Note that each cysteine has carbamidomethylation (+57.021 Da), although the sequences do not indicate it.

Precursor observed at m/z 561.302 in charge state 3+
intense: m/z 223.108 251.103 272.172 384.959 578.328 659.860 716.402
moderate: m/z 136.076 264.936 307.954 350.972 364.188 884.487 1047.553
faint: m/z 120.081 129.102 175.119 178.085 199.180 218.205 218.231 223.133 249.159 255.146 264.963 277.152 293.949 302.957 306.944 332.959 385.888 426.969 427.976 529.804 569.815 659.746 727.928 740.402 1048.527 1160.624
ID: SYLYPSTLVRTEPR
Probability: 0.90
Calculated mass: 1680.8835 Da | Intensity explained: 65% | Bond coverage: 6 of 13 | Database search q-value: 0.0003 | Organism: Homo sapiens | Observed mass: 1680.884 Da | Order taken from the database: S1-Y2, S6-E12
Annotation: 136.076: imm. Y, 175.119: y1, 223.108: a2, 251.103: b2, 255.146: y2-NH3, 272.172: y2, 364.188: b3, 529.804: y9++, 569.815: y10-NH3++, 578.328: y10++, 659.860: y11++, 716.402: y12++, 740.402: y6-NH3

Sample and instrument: In terms of species, the sample is from Homo sapiens. Recorded for this sample: strain: HEK293; material: cells; extract: FLAG immunoprecipitation. Enzymatic digestion was performed using trypsin. Instrument used: Q Exactive HF. Fragmentation used: HCD.